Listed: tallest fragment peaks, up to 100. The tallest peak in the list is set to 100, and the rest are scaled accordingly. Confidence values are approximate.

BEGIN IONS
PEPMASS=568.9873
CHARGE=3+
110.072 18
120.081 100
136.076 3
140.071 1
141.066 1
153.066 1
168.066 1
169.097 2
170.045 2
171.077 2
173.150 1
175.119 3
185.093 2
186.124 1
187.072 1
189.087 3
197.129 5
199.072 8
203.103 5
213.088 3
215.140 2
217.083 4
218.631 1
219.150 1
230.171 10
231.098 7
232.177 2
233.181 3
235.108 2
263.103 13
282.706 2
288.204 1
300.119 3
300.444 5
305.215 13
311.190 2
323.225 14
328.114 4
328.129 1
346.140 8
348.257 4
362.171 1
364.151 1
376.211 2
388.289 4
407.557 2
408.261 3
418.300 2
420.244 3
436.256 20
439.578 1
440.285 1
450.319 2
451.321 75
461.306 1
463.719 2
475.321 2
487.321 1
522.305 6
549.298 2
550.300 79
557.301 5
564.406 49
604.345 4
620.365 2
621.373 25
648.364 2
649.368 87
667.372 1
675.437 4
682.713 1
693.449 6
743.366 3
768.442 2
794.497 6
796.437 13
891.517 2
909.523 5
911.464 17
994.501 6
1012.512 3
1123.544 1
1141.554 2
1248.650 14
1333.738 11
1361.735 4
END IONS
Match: (+304.21)-MNVFDTELK(+304.21) (prob. 99%)
Modifications: a TMTpro tag on the N-terminus and a TMTpro tag on K9; Chemical formula: C64[13C]14H127N13[15N]4O22S; Calculated monoisotopic mass: 1703.9413 Da; Precursor mass error: -0.7 ppm; Bonds covered: 8 of 8; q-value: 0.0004; Source protein: Sarcoplasmic/endoplasmic reticulum calcium ATPase 2 (ATP2A2, P16615); Neutral mass: 1703.940 Da
Ion assignments:
  451.321 y1
  564.406 y2
  282.706 y2²⁺
  693.449 y3
  794.497 y4
  909.523 y5
  436.256 b1
  550.300 b2
  649.368 b3
  796.437 b4
  911.464 b5
  1012.512 b6
  1141.554 b7
  675.437 y3-H2O
  891.517 y5-H2O
  994.501 b6-H2O
  1123.544 b7-H2O
  408.261 a1
  522.305 a2
  621.373 a3
  768.442 a4
  189.087 internal DT-CO
  199.072 internal DT-H2O
  203.103 internal TE-CO
  213.088 internal TE-H2O
  217.083 internal DT
  231.098 internal TE
  235.108 internal FD-CO
  263.103 internal FD
  346.140 internal FDT-H2O
  362.171 internal VFD
  364.151 internal FDT
  120.081 imm. F
  305.215 cleaved tag

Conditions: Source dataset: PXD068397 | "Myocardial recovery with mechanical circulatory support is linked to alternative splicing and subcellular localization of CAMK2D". Sample source (organism): Homo sapiens. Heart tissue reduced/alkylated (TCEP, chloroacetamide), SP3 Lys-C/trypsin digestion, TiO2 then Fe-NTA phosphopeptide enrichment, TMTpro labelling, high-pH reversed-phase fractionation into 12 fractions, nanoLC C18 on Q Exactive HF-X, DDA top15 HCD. The protein sample was treated with trypsin for digestion. Which instrument? Q Exactive HF-X. Fragment peaks have been charge-reduced to 1+ wherever their charge could be determined.